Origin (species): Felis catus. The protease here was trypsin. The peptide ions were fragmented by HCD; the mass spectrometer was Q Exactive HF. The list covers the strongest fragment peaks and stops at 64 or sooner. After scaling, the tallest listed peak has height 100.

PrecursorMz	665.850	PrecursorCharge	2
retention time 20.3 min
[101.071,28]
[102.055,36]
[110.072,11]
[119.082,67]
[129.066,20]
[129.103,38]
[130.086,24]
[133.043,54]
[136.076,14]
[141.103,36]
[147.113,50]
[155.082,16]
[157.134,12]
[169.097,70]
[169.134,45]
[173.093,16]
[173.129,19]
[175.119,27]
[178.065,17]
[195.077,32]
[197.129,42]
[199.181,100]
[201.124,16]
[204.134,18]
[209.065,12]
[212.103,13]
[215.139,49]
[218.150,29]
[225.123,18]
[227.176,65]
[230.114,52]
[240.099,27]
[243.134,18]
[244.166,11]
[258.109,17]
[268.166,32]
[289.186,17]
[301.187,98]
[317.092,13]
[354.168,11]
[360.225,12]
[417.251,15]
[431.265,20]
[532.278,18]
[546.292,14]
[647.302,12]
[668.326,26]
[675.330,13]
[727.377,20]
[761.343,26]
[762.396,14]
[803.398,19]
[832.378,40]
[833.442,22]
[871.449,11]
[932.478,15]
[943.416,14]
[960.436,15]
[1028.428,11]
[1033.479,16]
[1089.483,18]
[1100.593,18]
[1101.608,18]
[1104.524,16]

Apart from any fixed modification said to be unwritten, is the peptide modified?
None.

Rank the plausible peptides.
LLATEQEDAAAAK - firm

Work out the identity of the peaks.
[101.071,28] [immonium Q]
[102.055,36] [immonium E]
[110.072,11] [n/a]
[119.082,67] [n/a]
[129.066,20] [n/a]
[129.103,38] [y(1)-H2O]
[130.086,24] [y(1)-NH3]
[133.043,54] [n/a]
[136.076,14] [n/a]
[141.103,36] [n/a]
[147.113,50] [y(1)]
[155.082,16] [n/a]
[157.134,12] [n/a]
[169.097,70] [n/a]
[169.134,45] [n/a]
[173.093,16] [n/a]
[173.129,19] [n/a]
[175.119,27] [n/a]
[178.065,17] [n/a]
[195.077,32] [n/a]
[197.129,42] [n/a]
[199.181,100] [a(2)]
[201.124,16] [y(2)-NH3]
[204.134,18] [n/a]
[209.065,12] [n/a]
[212.103,13] [n/a]
[215.139,49] [n/a]
[218.150,29] [y(2)]
[225.123,18] [n/a]
[227.176,65] [b(2)]
[230.114,52] [n/a]
[240.099,27] [n/a]
[243.134,18] [n/a]
[244.166,11] [n/a]
[258.109,17] [DAA internal]
[268.166,32] [n/a]
[289.186,17] [y(3)]
[301.187,98] [n/a]
[317.092,13] [n/a]
[354.168,11] [n/a]
[360.225,12] [y(4)]
[417.251,15] [n/a]
[431.265,20] [y(5)]
[532.278,18] [n/a]
[546.292,14] [y(6)]
[647.302,12] [n/a]
[668.326,26] [n/a]
[675.330,13] [y(7)]
[727.377,20] [n/a]
[761.343,26] [n/a]
[762.396,14] [n/a]
[803.398,19] [y(8)]
[832.378,40] [n/a]
[833.442,22] [n/a]
[871.449,11] [n/a]
[932.478,15] [n/a]
[943.416,14] [n/a]
[960.436,15] [n/a]
[1028.428,11] [n/a]
[1033.479,16] [y(10)]
[1089.483,18] [n/a]
[1100.593,18] [n/a]
[1101.608,18] [n/a]
[1104.524,16] [y(11)]
Probable co-eluting peptide: ELEQANDDLER [z=2] - 175.119 = y(1) | 243.134 = b(2) | 647.302 = y(5) | 761.343 = y(6) | 832.378 = y(7) | 960.436 = y(8) | 1089.483 = y(9)